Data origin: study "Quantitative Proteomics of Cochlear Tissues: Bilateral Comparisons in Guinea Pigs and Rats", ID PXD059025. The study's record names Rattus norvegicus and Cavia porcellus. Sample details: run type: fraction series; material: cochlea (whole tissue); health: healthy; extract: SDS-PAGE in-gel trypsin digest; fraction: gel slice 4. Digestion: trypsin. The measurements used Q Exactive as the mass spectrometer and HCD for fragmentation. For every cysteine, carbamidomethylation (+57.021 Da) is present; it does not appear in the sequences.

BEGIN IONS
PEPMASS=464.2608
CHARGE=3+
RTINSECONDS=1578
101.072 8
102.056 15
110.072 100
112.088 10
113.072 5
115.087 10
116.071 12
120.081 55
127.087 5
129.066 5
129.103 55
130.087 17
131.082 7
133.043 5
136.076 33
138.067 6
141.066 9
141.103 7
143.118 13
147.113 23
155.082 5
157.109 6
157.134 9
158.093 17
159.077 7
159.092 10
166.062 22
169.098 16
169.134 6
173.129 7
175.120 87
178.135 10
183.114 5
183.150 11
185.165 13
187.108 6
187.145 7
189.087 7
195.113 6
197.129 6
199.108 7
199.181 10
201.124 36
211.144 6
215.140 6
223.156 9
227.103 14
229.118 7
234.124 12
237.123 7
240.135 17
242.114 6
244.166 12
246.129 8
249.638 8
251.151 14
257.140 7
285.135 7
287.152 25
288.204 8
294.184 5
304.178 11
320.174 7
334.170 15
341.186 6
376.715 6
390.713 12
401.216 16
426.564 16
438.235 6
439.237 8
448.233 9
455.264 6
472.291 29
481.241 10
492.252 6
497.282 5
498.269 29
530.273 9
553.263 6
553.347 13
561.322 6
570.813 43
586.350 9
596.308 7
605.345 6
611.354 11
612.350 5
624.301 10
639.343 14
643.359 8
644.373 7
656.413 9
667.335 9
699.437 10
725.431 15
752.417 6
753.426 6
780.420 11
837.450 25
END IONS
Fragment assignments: 175.120 y1 +R, 401.216 y3 +PE, 498.269 y4 +P, 249.638 y4++, 611.354 y5 +L, 837.450 y7 +PE, 497.282 y8++ +R, 570.813 y9++ +F, 639.343 y10++ +H, 426.564 y10+++, 251.151 b2 +IH, 780.420 b6, 390.713 b6++, 157.109 y1-H2O, 158.093 y1-NH3, 481.241 y4-NH3, 223.156 a2, 530.273 int FRPE, 102.056 imm. E, 110.072 imm. H, 112.088 imm. R-NH3, 120.081 imm. F
First choice: IHFRPELPPER [0.99]
PTMs: none
Chemical formula: C64H99N19O16
Calculated mass: 1389.7517 Da
Mass error: +6.4 ppm
Explained intensity: 39%
Bond coverage: 8 of 10
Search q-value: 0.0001